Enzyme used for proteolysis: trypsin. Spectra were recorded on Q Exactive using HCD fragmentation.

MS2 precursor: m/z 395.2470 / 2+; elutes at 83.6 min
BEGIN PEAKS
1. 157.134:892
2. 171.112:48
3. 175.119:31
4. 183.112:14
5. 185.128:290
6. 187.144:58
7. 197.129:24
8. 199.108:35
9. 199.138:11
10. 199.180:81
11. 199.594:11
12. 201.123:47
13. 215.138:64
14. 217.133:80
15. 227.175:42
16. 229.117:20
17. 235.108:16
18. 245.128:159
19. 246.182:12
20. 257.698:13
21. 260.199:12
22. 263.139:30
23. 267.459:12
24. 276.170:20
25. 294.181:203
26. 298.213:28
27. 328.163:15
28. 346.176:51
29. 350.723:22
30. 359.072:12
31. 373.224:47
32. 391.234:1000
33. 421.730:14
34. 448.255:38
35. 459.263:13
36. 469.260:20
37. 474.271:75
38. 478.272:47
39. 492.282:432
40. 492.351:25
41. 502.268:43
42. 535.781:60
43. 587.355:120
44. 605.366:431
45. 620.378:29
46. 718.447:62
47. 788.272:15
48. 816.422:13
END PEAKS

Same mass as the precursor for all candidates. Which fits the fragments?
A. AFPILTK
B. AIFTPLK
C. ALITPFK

ALITPFK (C). Matched b and y ions by option: 1 for A, 4 for B and 7 for C.

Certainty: 99%
What each peak is:
m/z 157.134: a2
m/z 171.112: internal TP-CO
m/z 185.128: b2
m/z 187.144: internal IT-CO
m/z 197.129: internal IT-H2O
m/z 199.108: internal TP
m/z 199.180: internal LI-CO
m/z 215.138: internal IT
m/z 217.133: internal PF-CO
m/z 227.175: internal LI
m/z 245.128: internal PF
m/z 276.170: y2-H2O
m/z 294.181: y2
m/z 298.213: b3
m/z 328.163: internal TPF-H2O
m/z 346.176: internal TPF
m/z 350.723: y6-H2O 2+
m/z 373.224: y3-H2O
m/z 391.234: y3
m/z 459.263: internal ITPF
m/z 474.271: y4-H2O
m/z 492.282: y4
m/z 587.355: y5-H2O
m/z 605.366: y5
m/z 718.447: y6